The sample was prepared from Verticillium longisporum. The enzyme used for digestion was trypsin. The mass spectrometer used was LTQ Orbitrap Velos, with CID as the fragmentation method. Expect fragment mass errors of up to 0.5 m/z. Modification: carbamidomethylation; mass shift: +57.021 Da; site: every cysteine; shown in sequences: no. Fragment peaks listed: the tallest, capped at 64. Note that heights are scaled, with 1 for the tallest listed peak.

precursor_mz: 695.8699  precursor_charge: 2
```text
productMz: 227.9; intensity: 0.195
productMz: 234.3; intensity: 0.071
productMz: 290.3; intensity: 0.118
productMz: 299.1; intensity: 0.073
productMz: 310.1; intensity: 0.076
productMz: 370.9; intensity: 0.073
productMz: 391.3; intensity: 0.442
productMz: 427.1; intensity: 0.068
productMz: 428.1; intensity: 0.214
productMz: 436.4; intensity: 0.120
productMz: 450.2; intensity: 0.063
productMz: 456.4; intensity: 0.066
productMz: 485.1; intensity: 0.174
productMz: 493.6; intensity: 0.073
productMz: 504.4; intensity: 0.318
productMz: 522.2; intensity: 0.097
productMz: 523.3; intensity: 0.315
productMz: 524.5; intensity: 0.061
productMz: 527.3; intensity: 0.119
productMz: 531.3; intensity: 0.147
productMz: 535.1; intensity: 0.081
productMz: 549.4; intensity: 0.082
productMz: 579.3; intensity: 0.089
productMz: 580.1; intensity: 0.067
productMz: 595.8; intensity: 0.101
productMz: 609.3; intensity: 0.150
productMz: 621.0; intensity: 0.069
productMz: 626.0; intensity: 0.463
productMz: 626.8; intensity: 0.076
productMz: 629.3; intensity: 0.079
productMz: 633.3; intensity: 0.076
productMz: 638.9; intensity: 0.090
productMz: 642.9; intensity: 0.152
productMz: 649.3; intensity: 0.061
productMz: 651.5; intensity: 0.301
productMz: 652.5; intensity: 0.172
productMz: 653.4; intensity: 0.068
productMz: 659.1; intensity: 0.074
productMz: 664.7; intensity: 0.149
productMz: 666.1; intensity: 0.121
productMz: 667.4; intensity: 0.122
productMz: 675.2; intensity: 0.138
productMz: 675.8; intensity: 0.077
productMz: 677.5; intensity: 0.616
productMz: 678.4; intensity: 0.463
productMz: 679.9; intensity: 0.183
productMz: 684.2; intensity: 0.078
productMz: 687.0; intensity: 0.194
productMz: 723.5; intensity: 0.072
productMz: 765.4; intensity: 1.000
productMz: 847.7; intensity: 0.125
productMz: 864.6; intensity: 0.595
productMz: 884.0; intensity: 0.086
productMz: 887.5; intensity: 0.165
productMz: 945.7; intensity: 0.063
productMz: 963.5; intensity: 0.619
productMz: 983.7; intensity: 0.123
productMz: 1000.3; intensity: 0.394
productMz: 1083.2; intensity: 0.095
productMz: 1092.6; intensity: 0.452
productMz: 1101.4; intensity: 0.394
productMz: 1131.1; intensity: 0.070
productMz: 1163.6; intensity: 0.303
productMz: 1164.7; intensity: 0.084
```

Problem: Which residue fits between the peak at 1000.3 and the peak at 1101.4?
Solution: A difference of 101.1 is observed; it matches threonine (T), residue mass 101.0.

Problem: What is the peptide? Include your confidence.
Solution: NLAEVVNFITDR 99%

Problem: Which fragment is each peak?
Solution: y2+ = 290.3 | b3+ = 299.1 | y3+ = 391.3 | b4+ = 428.1 | y4+ = 504.4 | b5+ = 527.3 | b6-NH3+ = 609.3 | y5-H2O+ = 633.3 | y11++ = 638.9 | y5+ = 651.5 | prec-H2O++ = 687.0 | b7-NH3+ = 723.5 | y6+ = 765.4 | y7+ = 864.6 | b8+ = 887.5 | y8-H2O+ = 945.7 | y8+ = 963.5 | b9-NH3+ = 983.7 | b9+ = 1000.3 | y9+ = 1092.6 | b10+ = 1101.4 | y10+ = 1163.6 | y10+ M+1 = 1164.7

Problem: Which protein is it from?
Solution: cellulase (BN1708_002207, A0A0G4KLF1), residues 154 to 165.

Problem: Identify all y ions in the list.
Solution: y2, y3, y4, y5, y6, y7, y8, y9, y10 and y11.

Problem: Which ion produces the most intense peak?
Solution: The ion observed at m/z 765.4 is y6+. It represents the last 6 residues (NFITDR), charge 1+.